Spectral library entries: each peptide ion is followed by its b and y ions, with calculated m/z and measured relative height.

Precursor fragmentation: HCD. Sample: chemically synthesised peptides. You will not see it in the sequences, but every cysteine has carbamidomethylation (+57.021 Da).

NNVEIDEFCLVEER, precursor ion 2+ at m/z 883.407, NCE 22
> 175.119/5 [y1]
> 229.093/62 [b2]
> 304.162/13 [y2]
> 328.162/70 [b3]
> 433.204/50 [y3]
> 457.204/50 [b4]
> 532.273/22 [y4]
> 570.288/27 [b5]
> 645.357/12 [y5]
> 685.315/7 [b6]
> 769.364/11 [y12++]
> 805.387/29 [y6]
> 814.358/9 [b7]
> 952.456/34 [y7]
> 961.426/9 [b8]
> 1081.498/22 [y8]
> 1121.457/4 [b9]
> 1196.525/100 [y9]
> 1234.541/7 [b10]
> 1309.609/70 [y10]
> 1333.609/11 [b11]
> 1438.652/94 [y11]
> 1462.652/2 [b12]
> 1537.720/22 [y12]

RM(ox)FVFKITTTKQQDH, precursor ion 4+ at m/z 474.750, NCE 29
> 156.077/100 [y1]
> 264.114/12 [y4++]
> 271.104/23 [y2]
> 275.644/8 [b4++]
> 304.144/19 [b2]
> 328.162/19 [y5++]
> 378.685/12 [y6++]
> 399.162/15 [y3]
> 400.551/12 [y10+++]
> 429.209/27 [y7++]
> 449.574/12 [y11+++]
> 451.212/50 [b3]
> 469.768/23 [b7++]
> 479.733/92 [y8++]
> 520.292/8 [b8++]
> 527.221/31 [y4]
> 536.275/81 [y9++]
> 550.281/62 [b4]
> 570.815/4 [b9++]
> 580.975/12 [b14+++]
> 600.323/35 [y10++]
> 621.339/4 [b10++]
> 655.316/19 [y5]
> 673.857/19 [y11++]
> 685.387/8 [b11++]
> 697.349/54 [b5]
> 756.363/12 [y6]
> 825.444/12 [b6]
> 857.411/8 [y7]
> 958.459/15 [y8]

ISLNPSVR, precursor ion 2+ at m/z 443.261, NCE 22
> 175.119/3 [y1]
> 201.123/47 [b2]
> 229.640/4 [y4++]
> 286.661/3 [y5++]
> 314.207/4 [b3]
> 343.203/15 [y6++]
> 361.219/3 [y3]
> 386.719/4 [y7++]
> 428.250/19 [b4]
> 458.272/100 [y4]
> 572.315/59 [y5]
> 685.399/70 [y6]
> 772.431/71 [y7]

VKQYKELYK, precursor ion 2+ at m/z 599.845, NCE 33
> 147.113/68 [y1]
> 228.171/36 [b2]
> 310.176/44 [y2]
> 356.229/33 [b3]
> 423.260/22 [y3]
> 486.263/14 [y7++]
> 550.311/71 [y8++]
> 552.303/33 [y4]
> 680.398/32 [y5]
> 843.461/81 [y6]
> 889.514/11 [b7]
> 971.520/100 [y7]
> 1052.578/11 [b8]